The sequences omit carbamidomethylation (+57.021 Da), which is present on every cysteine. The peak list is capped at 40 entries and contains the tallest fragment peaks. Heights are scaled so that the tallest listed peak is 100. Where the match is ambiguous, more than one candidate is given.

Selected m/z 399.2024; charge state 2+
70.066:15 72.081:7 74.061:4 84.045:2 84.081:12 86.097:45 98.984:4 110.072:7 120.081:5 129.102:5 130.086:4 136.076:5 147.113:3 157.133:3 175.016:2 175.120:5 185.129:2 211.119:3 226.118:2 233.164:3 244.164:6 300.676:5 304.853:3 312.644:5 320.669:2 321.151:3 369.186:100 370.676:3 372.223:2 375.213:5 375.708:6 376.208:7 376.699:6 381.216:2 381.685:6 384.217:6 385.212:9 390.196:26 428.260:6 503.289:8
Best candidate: M[Oxidation]FGIGTR (prob. 0.85)
Molecular formula: C34H56N10O10S
Calculated monoisotopic mass: 796.3902 Da
Precursor mass error: +0.1 ppm
Explained intensity: 28%
Cleavages seen: 2 of 6
Source protein: Cell shape-determining protein MreB (mreB, A0ABN3ZG78)
Position in protein: 1-7
Species: Bacillus atrophaeus
Stretches of unproven order: M1-F2, G3-T6
Matched peaks: [(175.120, "y1"), (503.289, "y5"), (428.260, "y4-H2O"), (390.196, "p-H2O 2+"), (74.061, "imm T"), (86.097, "imm L/I"), (120.081, "imm F")]

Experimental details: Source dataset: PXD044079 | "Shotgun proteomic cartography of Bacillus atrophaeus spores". The sample was taken from Bacillus atrophaeus ATCC 9372. Conditions of this sample: strain: ATCC 9372; material: spores; extract: SDS-PAGE single band, trypsin digest. The sample was digested using trypsin. Acquisition was done on Q Exactive HF.